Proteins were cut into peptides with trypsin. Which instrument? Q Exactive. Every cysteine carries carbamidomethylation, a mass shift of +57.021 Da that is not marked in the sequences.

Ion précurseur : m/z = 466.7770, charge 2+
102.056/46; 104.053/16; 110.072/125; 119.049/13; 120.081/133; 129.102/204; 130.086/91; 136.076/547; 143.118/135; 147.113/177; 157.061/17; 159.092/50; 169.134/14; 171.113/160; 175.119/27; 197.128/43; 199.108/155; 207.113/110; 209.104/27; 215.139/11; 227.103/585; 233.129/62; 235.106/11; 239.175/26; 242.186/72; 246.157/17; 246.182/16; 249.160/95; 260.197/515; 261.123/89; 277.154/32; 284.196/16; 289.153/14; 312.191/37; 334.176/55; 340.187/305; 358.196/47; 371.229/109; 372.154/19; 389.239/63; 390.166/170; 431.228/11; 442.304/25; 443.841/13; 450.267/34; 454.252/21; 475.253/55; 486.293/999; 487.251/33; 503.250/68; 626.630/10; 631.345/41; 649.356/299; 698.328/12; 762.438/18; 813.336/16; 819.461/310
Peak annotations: 147.113 y1 | 260.197 y2 | 389.239 y3 | 486.293 y4 | 649.356 y5 | 762.438 y6 | 819.461 y7 | 171.113 b2 | 284.196 b3 | 129.102 y1-H2O | 130.086 y1-NH3 | 242.186 y2-H2O | 371.229 y3-H2O | 631.345 y5-H2O | 143.118 a2 | 199.108 int. PE-CO | 227.103 int. PE | 233.129 int. YP-CO | 249.160 int. IY-CO | 261.123 int. YP | 277.154 int. IY | 334.176 int. GIY | 340.187 int. PEL | 372.154 int. YPE-H2O | 390.166 int. YPE | 431.228 int. GIYP | 503.250 int. IYPE | 102.056 Imm-E | 136.076 Imm-Y
Likeliest peptide: IGIYPELK
Chance of being right: 0.99
Other possibilities: nothing close
Chemical formula: C45H73N9O12
Precursor mass error: +1.7 ppm
Explained intensity: 85%
Backbone bonds with an ion: 7 of 7
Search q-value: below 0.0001
Protein match: glycerophosphodiester phosphodiesterase (glpQ, A0A0B7GSJ1)
Position in protein: 161-168
Neutral mass: 931.539 Da